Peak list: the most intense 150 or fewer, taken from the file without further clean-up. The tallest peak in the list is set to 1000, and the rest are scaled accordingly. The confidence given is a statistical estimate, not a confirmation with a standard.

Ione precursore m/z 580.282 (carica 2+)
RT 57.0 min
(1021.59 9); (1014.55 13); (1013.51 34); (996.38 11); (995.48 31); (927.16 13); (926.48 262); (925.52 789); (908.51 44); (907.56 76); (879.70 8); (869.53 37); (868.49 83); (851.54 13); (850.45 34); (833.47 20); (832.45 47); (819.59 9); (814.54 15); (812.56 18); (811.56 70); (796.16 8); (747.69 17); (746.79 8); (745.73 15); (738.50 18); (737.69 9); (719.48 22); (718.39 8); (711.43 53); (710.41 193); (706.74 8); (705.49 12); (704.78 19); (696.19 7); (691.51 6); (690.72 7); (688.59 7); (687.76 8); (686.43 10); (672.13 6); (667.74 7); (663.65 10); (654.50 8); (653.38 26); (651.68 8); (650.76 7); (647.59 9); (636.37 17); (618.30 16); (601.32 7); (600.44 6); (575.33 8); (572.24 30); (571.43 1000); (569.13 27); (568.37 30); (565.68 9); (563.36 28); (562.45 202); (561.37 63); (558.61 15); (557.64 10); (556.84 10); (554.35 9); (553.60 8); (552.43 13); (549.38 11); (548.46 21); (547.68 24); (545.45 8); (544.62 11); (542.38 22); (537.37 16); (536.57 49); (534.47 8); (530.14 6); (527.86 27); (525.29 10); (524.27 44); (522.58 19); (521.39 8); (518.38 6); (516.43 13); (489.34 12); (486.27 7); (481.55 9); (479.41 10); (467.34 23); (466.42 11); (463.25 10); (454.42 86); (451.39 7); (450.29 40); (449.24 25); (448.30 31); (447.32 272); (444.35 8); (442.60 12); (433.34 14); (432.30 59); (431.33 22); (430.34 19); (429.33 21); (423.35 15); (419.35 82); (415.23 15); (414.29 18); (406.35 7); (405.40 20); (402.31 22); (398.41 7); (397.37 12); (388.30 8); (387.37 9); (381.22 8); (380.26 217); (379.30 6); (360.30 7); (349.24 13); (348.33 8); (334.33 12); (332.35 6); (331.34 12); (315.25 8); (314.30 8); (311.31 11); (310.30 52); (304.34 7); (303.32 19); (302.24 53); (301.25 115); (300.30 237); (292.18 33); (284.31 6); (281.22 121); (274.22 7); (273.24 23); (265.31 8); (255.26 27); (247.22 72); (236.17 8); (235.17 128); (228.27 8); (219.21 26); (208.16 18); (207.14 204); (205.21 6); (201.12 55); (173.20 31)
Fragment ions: 310.30 y2 +YK | 524.27 y4 +TL | 653.38 y5 +E | 710.41 y6 +G | 811.56 y7 +T | 868.49 y8 +G | 925.52 y9 +G | 235.17 b2 +SF | 450.29 b5 +GGT | 1013.51 b10 | 907.56 y9-H2O | 454.42 y9-H2O++ | 432.30 b5-H2O | 832.45 b9-H2O | 995.48 b10-H2O | 207.14 a2 | 571.43 prec-H2O++ | 433.34 b5-H2O isotope | 451.39 b5 isotope | 525.29 y4 isotope | 654.50 y5 isotope | 711.43 y6 isotope | 812.56 y7 isotope | 833.47 b9-H2O isotope | 869.53 y8 isotope | 926.48 y9 isotope | 996.38 b10-H2O isotope | 1014.55 b10 isotope
Peptide call: SFGGTGETLYK (confident, 99%)
Mods: none
Intensity explained: 53%
Bond coverage: 8 of 10
Precursor neutral mass: 1158.549 Da
Order not fixed by the main ion series: S1-F2, T8-L9

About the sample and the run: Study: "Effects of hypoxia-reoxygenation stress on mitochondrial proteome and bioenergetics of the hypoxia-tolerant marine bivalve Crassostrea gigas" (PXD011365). Material from Magallana gigas was analysed. The sample: material: gill mitochondria; extract: phosphoprotein-enriched mitochondrial proteins. The proteins underwent trypsin digestion. These are CID spectra. MS2 resolution: low (0.5 m/z tolerance).